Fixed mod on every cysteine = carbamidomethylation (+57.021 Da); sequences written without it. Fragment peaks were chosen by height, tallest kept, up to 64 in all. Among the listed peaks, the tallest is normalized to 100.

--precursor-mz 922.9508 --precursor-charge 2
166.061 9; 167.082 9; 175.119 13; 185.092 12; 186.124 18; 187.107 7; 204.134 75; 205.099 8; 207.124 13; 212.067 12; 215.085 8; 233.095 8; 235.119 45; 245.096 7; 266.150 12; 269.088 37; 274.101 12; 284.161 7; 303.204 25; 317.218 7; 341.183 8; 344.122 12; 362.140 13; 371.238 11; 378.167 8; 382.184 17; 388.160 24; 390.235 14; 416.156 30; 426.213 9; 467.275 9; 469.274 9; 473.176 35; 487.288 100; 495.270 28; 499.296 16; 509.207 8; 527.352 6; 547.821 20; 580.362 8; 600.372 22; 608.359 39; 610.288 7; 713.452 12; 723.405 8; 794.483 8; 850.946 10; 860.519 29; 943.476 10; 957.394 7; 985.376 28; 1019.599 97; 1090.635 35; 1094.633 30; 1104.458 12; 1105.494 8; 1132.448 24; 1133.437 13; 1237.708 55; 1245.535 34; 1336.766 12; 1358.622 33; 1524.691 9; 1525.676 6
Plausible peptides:
1. GN(-nh3)GGFGYDPHFLLPSVGK 0.70
Measured neutral mass: 1843.887 Da
Peak assignments:
166.061 9 none; 167.082 9 internal PS-H2O; 175.119 13 none; 185.092 12 internal PS; 186.124 18 y2-H2O+; 187.107 7 y2-NH3+; 204.134 75 y2+; 205.099 8 internal GF; 207.124 13 internal PH-CO; 212.067 12 b3+; 215.085 8 none; 233.095 8 none; 235.119 45 internal PH; 245.096 7 none; 266.150 12 internal PSV-H2O; 269.088 37 b4+; 274.101 12 none; 284.161 7 internal PSV; 303.204 25 y3+; 317.218 7 none; 341.183 8 internal PSVG; 344.122 12 none; 362.140 13 none; 371.238 11 none; 378.167 8 none; 382.184 17 none; 388.160 24 a5+; 390.235 14 y4+; 416.156 30 b5+; 426.213 9 none; 467.275 9 none; 469.274 9 y5-H2O+; 473.176 35 b6+; 487.288 100 y5+; 495.270 28 internal PHFL; 499.296 16 y9++; 509.207 8 none; 527.352 6 none; 547.821 20 y10++; 580.362 8 none; 600.372 22 y6+; 608.359 39 internal PHFLL; 610.288 7 none; 713.452 12 y7+; 723.405 8 none; 794.483 8 none; 850.946 10 none; 860.519 29 y8+; 943.476 10 none; 957.394 7 none; 985.376 28 b10+; 1019.599 97 none; 1090.635 35 none; 1094.633 30 y10+; 1104.458 12 a11+; 1105.494 8 none; 1132.448 24 b11+; 1133.437 13 none; 1237.708 55 none; 1245.535 34 b12+; 1336.766 12 none; 1358.622 33 b13+; 1524.691 9 b15-H2O+; 1525.676 6 b15-NH3+

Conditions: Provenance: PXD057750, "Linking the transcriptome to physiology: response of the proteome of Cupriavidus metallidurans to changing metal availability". The sample comes from Cupriavidus metallidurans CH34. Recorded for this sample: medium: Tris-buffered mineral salt medium with sodium gluconate. Enzyme used for proteolysis: trypsin. Measured on Orbitrap Exploris 480 (HCD).